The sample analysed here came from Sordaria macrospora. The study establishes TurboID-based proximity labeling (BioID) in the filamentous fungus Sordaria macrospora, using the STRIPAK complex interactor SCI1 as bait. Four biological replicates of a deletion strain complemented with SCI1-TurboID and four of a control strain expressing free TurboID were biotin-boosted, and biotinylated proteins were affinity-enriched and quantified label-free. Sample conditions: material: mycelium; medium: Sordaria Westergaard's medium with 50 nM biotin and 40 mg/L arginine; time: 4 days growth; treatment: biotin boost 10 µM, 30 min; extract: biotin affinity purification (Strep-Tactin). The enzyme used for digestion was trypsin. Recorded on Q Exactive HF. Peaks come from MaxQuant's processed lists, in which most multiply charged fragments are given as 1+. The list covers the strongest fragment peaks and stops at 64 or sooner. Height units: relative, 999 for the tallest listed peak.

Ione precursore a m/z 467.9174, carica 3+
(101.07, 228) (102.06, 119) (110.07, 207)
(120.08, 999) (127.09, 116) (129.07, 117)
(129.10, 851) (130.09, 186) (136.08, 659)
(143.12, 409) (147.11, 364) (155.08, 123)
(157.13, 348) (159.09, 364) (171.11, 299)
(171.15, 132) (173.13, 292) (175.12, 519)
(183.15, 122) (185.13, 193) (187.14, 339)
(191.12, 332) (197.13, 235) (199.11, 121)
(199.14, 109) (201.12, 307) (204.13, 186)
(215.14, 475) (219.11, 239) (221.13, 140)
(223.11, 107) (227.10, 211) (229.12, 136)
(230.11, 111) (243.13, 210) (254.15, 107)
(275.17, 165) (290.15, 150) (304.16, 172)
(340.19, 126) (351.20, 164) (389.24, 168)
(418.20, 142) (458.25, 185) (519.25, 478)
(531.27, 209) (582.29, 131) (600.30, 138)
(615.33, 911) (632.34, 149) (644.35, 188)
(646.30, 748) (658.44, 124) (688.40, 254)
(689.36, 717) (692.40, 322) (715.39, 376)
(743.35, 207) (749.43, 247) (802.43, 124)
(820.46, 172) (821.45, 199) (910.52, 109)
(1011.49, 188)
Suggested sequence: GATLEQLGLTQDR
Confidence in the match: confident, 99%
Also possible: -
Modifications: none | Chemical formula: C58H100N18O22 | Monoisotopic mass: 1400.7260 Da | Intensity explained: 18% | Backbone bonds with an ion: 9 of 12 | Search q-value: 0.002 | Source protein: Pyruvate carboxylase (SMACR_05967, A0A8S8ZUM7) | Residues: 341-353 | Organism: Sordaria macrospora | Neutral mass: 1400.730 Da | Peptide ends: one end was not made by the enzyme | Stretches of unproven order: G1-A2, L4-Q6
Marked peaks: 689.36 is y6, 175.12 is y1, 519.25 is y4, 101.07 is a2, 290.15 is y2, 632.34 is y5, 418.20 is y3, 600.30 is b6, 582.29 is b6-H2O, 802.43 is y7, 102.06 is immonium E, 129.07 is b2, 230.11 is b3